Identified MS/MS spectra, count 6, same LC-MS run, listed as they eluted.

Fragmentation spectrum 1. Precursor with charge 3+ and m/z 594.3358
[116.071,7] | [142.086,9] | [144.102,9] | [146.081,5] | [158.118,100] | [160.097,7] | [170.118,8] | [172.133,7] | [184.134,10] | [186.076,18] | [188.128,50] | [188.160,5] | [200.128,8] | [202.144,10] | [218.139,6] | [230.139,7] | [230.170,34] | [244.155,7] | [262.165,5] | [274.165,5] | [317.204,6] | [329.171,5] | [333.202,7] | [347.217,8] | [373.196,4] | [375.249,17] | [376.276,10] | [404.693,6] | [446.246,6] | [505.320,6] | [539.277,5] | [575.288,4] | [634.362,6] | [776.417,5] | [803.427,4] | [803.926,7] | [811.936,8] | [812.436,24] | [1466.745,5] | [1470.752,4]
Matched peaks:
376.276	y1
505.320	y2
634.362	y3
317.204	b1
446.246	b2
575.288	b3
244.155	y2-H2O(2+)
230.170	intact tag
Assignment: [TMT6plex]-SEENTK[TMT6plex]EEK[TMT6plex]
Reliability: 0.90
Next best: none
Calculated mass: 1779.9823 Da | Order not fixed by the main ion series: N4-K6

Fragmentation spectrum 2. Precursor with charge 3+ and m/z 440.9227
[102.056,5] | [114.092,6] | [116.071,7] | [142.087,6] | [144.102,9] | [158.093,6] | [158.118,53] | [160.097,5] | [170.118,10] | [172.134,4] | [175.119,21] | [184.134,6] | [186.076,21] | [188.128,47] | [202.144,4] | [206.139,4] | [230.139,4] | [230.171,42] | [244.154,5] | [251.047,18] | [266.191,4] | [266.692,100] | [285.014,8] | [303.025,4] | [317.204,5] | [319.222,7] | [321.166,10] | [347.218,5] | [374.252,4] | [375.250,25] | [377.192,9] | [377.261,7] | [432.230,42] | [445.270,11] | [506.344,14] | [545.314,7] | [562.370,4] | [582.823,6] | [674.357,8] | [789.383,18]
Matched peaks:
175.119	y1
266.692	y2(2+)
445.270	y5(2+)
317.204	b1
432.230	b2
545.314	b3
674.357	b4
789.383	b5
158.093	y1-NH3
102.056	imm E
230.171	intact tag
Assignment: [TMT6plex]-SDLEDK[TMT6plex]R
Reliability: 0.99
Next best: none
Calculated mass: 1319.7451 Da | Order not fixed by the main ion series: none

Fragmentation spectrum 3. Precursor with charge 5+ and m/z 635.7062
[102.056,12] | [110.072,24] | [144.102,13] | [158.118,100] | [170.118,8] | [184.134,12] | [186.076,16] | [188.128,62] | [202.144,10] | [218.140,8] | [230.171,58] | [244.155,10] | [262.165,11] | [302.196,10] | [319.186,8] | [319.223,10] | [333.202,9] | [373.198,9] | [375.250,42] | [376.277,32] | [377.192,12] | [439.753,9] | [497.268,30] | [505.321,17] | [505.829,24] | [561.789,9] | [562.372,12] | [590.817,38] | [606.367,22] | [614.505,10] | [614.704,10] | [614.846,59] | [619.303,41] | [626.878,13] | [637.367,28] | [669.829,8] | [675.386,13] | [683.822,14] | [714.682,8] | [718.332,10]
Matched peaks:
376.277	y1
505.321	y2
606.367	y3
439.753	b3(2+)
497.268	b4(2+)
561.789	b5(2+)
619.303	b6(2+)
683.822	b7(2+)
244.155	y2-H2O(2+)
102.056	imm E
110.072	imm H
230.171	intact tag
Assignment: [TMT6plex]-MC[Carbamidomethyl]K[TMT6plex]DEDEC[Carbamidomethyl]AEGK[TMT6plex]H[Oxidation]DC[Carbamidomethyl]TEK[TMT6plex]
Reliability: 0.85
Next best: other [0.15]
Calculated mass: 3173.4909 Da | Order not fixed by the main ion series: M1-K3, C8-C15

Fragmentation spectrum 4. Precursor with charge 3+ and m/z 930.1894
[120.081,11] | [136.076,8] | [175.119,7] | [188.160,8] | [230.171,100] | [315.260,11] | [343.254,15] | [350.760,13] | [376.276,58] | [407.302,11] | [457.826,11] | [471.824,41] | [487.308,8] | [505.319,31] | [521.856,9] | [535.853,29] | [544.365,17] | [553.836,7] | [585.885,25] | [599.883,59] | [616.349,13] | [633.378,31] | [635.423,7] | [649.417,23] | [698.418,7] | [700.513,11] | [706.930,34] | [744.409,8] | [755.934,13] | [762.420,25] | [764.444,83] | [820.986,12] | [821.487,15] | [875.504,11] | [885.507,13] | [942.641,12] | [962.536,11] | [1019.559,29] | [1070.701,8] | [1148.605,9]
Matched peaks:
376.276	y1
505.319	y2
633.378	y3
762.420	y4
875.504	y5
962.536	y6
1019.559	y7
1148.605	y8
343.254	b1
700.513	b2
350.760	b2(2+)
407.302	b3(2+)
942.641	b4
471.824	b4(2+)
1070.701	b5
535.853	b5(2+)
599.883	b6(2+)
649.417	b7(2+)
706.930	b8(2+)
764.444	b9(2+)
820.986	b10(2+)
885.507	b11(2+)
487.308	y2-H2O
616.349	y3-NH3
744.409	y4-H2O
698.418	b8-NH3(2+)
755.934	b9-NH3(2+)
315.260	a1
230.171	intact tag
821.487	b10(2+) isotope
Assignment: [TMT6plex]-IK[TMT6plex]LEQQVDDLEGSLEQEK[TMT6plex]
Reliability: 0.99
Next best: none
Calculated mass: 2787.5474 Da | Order not fixed by the main ion series: none

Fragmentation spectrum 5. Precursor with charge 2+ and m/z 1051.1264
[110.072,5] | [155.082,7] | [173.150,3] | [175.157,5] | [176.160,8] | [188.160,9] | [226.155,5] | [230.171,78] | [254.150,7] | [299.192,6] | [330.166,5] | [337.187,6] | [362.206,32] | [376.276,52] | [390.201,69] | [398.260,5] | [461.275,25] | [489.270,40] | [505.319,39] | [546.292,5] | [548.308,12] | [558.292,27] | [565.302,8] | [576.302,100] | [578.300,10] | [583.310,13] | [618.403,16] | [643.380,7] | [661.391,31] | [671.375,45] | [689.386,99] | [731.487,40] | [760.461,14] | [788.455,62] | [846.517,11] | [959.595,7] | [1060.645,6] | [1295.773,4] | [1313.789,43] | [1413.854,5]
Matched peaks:
376.276	y1
505.319	y2
618.403	y3
731.487	y4
846.517	y5
959.595	y6
1060.645	y7
1313.789	y10
390.201	b1
489.270	b2
576.302	b3
689.386	b4
788.455	b5
1295.773	y10-H2O
558.292	b3-H2O
671.375	b4-H2O
362.206	a1
461.275	a2
548.308	a3
661.391	a4
760.461	a5
155.082	int PG
254.150	int VPG
330.166	int TLD
583.310	int PGVTLD
230.171	intact tag
Assignment: [TMT6plex]-C[Carbamidomethyl]VSLVPGVTLDLIEK[TMT6plex]
Reliability: 0.99
Next best: none
Calculated mass: 2100.2270 Da | Order not fixed by the main ion series: P6-V8

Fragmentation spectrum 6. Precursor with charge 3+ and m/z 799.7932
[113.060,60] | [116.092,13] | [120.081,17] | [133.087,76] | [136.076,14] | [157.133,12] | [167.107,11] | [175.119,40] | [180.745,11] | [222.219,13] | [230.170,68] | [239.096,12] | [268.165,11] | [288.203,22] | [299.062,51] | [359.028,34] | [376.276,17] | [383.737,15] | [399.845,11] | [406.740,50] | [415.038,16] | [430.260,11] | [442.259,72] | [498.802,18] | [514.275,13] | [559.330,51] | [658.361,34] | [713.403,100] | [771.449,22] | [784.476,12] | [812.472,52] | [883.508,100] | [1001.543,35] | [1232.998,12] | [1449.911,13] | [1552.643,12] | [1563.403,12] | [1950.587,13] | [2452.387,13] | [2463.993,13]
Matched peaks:
175.119	y1
288.203	y2
658.361	y5
771.449	y6
1001.543	y8
559.330	b3
713.403	b5
812.472	b6
883.508	b7
784.476	a6
230.170	intact tag
Assignment: [TMT6plex]-ISEPGVALTSVLTELQQNLR
Reliability: 0.90
Next best: none
Calculated mass: 2396.3478 Da | Order not fixed by the main ion series: I1-E3, P4-G5, L8-L12, T13-E14, Q16-N18

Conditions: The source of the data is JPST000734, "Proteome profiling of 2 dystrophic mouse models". The sample analysed here came from Mus musculus. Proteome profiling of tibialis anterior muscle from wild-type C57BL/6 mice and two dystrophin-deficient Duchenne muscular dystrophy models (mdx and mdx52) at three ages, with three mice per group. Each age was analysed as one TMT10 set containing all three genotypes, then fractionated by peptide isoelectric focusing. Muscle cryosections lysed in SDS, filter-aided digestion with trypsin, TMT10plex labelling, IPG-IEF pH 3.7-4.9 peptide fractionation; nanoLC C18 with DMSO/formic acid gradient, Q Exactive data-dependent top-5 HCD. Conditions of this sample: strain: C57BL/6 background; material: tibialis anterior muscle; health: mixed: healthy and Duchenne muscular dystrophy models; multiplexed genotypes: wild type, mdx, mdx52 (3 mice each); fraction: IEF fraction 49. The proteins underwent trypsin digestion. The mass spectrometer used was Q Exactive, with HCD as the fragmentation method.